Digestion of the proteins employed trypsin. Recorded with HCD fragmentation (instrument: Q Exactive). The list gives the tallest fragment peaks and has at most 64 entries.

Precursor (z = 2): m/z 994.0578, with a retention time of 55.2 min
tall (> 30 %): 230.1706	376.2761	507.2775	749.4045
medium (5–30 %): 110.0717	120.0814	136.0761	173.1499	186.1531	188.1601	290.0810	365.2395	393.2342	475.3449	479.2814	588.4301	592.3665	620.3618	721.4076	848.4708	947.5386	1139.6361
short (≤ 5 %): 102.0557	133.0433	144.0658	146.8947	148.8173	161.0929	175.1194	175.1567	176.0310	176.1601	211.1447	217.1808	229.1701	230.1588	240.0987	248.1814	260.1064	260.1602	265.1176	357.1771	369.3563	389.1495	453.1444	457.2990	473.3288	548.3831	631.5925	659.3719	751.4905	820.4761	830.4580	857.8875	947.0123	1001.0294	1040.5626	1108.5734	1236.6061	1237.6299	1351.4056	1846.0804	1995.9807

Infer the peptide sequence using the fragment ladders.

The neutral mass is 1986.101 Da for the 2+ precursor at m/z 994.0578.

The y ladder begins at 19.018 (water plus a proton) and is read from the C-terminus:
y1 376.2761: +357.2583 = K(+229.16)
y2 475.3449: +99.0688 = V
y3 588.4301: +113.0852 = L/I
y4 751.4905: +163.0604 = Y
y6 1040.5626: +289.0721 = a gap (could be C(+57.02) + E, in either order)
y7 1139.6361: +99.0735 = V
What is left from the last y ion to MH+: 847.47 = an unassigned stretch

The b ions, taken from the N-terminus, build up from a proton (1.007):
b1 393.2342: +392.2269 = Y with the terminal +229.16
b2 507.2775: +114.0433 = N
b3 620.3618: +113.0843 = L/I
b4 749.4045: +129.0427 = E
b5 848.4708: +99.0663 = V
b6 947.5386: +99.0678 = V
b8 1236.6061: +289.0675 = a gap (could be C(+57.02) + E, in either order)

Together the steps give [TMT6plex]-YNLEVV(289.0675 Da)YLVK[TMT6plex], with each open stretch written as its mass. Mass does not tell L from I, so L stands for either.

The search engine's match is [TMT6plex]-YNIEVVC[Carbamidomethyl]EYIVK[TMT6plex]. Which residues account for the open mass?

C[Carbamidomethyl]E weighs 289.073, for the gap of 289.0675.
The whole peptide comes to 1986.090 Da, against 1986.101 measured.

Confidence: 99%
Peak assignments: 102.0557 = Imm-E, 133.0433 = Imm-C(cam), 136.0761 = Imm-Y, 230.1706 = tag ion, 260.1064 = internal VC[Carbamidomethyl], 290.0810 = internal C[Carbamidomethyl]E, 357.1771 = internal NIE, 365.2395 = a1, 376.2761 = y1, 389.1495 = internal VC[Carbamidomethyl]E, 393.2342 = b1, 453.1444 = internal C[Carbamidomethyl]EY, 475.3449 = y2, 479.2814 = a2, 507.2775 = b2, 588.4301 = y3, 592.3665 = a3, 620.3618 = b3, 721.4076 = a4, 749.4045 = b4, 751.4905 = y4, 820.4761 = a5, 830.4580 = b5-18, 848.4708 = b5, 947.5386 = b6, 1040.5626 = y6, 1139.6361 = y7, 1236.6061 = b8